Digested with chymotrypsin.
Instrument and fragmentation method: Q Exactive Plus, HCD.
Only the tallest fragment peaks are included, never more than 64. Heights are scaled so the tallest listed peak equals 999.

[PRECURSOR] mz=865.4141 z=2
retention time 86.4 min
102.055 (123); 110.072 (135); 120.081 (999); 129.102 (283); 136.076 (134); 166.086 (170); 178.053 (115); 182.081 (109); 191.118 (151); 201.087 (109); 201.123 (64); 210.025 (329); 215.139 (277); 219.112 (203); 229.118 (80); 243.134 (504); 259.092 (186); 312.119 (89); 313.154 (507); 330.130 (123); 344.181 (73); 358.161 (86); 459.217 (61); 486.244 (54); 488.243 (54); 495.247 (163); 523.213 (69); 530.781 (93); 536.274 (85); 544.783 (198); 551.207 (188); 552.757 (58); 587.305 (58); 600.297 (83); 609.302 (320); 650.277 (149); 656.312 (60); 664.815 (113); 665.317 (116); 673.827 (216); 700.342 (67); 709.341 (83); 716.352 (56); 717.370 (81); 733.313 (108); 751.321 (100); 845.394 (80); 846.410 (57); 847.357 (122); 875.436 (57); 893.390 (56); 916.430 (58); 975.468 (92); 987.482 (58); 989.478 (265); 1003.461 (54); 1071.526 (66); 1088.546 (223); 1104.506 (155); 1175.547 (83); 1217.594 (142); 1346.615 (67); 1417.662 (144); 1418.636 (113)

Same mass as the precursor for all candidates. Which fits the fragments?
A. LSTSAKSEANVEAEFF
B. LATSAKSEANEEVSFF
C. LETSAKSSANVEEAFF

C, that is, LETSAKSSANVEEAFF.

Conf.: secure
Fragment annotation: imm F = 120.081; y2+ = 313.154; b2+ = 243.134; b12++ = 609.302; a2+ = 215.139; b10+ = 989.478; b11+ = 1088.546; b13++ = 673.827; int(AF) = 219.112; b11++ = 544.783; int(EE) = 259.092; y1+ = 166.086; b10++ = 495.247; int(AF-CO) = 191.118; b14+ = 1417.662; b12+ = 1217.594; int(EEA) = 330.130; imm E = 102.055; b13-NH3++ = 665.317; b13-H2O++ = 664.815; int(EA) = 201.087; int(EEA-H2O) = 312.119; int(VEE) = 358.161; b11-NH3++ = 536.274; b14++ = 709.341; b12-H2O++ = 600.297; b7+ = 717.370; int(VE) = 229.118; b3+ = 344.181; b7-NH3+ = 700.342; b11-NH3+ = 1071.526; int(VE-CO) = 201.123; b9+ = 875.436; b10-H2O++ = 486.244